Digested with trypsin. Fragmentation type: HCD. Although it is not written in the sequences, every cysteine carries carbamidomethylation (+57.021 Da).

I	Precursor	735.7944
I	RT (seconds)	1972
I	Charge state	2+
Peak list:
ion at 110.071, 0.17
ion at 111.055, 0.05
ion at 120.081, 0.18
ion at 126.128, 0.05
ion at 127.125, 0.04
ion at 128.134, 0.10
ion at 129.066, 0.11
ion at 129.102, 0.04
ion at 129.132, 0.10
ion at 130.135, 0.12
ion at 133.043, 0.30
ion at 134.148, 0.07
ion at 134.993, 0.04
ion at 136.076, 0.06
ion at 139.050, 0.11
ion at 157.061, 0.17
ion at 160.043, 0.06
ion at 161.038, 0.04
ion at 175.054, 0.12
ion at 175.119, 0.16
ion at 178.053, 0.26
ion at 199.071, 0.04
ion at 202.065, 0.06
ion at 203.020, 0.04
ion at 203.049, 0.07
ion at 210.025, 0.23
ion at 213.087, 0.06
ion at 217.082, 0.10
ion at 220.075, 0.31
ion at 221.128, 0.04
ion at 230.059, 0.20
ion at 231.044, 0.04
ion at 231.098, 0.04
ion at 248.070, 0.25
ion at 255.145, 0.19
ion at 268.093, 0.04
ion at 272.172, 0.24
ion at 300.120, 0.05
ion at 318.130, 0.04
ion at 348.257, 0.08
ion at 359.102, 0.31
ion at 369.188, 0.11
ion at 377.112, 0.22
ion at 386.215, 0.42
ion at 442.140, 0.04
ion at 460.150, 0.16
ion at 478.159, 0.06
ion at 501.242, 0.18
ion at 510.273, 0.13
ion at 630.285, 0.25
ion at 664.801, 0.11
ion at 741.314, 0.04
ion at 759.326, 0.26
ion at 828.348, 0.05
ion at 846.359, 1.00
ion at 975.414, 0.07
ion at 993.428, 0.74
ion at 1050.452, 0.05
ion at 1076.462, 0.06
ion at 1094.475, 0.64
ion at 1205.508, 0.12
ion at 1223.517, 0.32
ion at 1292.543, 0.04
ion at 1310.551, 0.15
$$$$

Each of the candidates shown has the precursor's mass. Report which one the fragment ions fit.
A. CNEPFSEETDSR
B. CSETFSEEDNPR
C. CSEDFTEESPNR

Answer: B

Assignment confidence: high, 99%
Fragment matches: y7 846.359; y8 993.428; y9 1094.475; y3 386.215; y10 1223.517; b3-H2O 359.102; a2 220.075; a1 133.043; y6 759.326; b2 248.070; y5 630.285; y2 272.172; b3 377.112; b2-H2O 230.059; y2-NH3 255.145; Imm-F 120.081; y4 501.242; b4-H2O 460.150; y1 175.119; y11 1310.551; y10-H2O 1205.508; y3-NH3 369.188; internal SE 217.082; y8-H2O 975.414; b4 478.159; y9-H2O 1076.462; internal ET-H2O 213.087; y7-H2O 828.348; internal SET-H2O 300.120; internal ET 231.098; internal SE-H2O 199.071; y6-H2O 741.314; y11-H2O 1292.543; internal SET 318.130